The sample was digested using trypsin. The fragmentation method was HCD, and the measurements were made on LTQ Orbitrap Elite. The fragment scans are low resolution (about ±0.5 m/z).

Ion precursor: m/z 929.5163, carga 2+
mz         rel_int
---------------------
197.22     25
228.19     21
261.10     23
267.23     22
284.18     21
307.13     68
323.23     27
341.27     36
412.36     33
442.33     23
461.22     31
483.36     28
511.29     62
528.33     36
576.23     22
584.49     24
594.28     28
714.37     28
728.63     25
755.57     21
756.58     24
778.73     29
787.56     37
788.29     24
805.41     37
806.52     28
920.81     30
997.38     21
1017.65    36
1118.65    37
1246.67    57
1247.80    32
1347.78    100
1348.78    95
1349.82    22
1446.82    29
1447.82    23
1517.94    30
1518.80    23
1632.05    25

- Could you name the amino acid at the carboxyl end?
  It is lysine (K).

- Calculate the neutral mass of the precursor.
  Taking the proton mass 1.00728 off the m/z and then multiplying by 2 gives 1857.018 Da.

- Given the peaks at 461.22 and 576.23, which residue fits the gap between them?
  Subtraction gives 115.01, which matches the residue mass of aspartate (D) (115.03).

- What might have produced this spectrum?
  KVIAVTGATLVNDDSLNK
Probability: 0.99

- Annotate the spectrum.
  1347.78 y13 | 1348.78 y13+i | 511.29 b5 | 1246.67 y12 | 1118.65 y10 | 805.41 y7 | 1017.65 y9 | 341.27 b3 | 412.36 b4 | 1247.80 y12+i | 461.22 y4 | 920.81 parent-18(2+) | 1517.94 y15 | 1446.82 y14 | 483.36 a5 | 323.23 b3-18 | 584.49 a6 | 1447.82 y14+i | 261.10 y2 | 1518.80 y15+i | 576.23 y5 | 228.19 b2

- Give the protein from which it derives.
  SLH domain-containing protein (Ccel_3398, B8I1Q1, Ruminiclostridium cellulolyticum), residues 586 to 603.

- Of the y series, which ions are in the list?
  y2, y4, y5, y7, y9, y10, y12, y13, y14 and y15.

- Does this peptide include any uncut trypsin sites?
  1, on the C-terminal side of K1.

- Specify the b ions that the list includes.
  b2, b3, b4 and b5.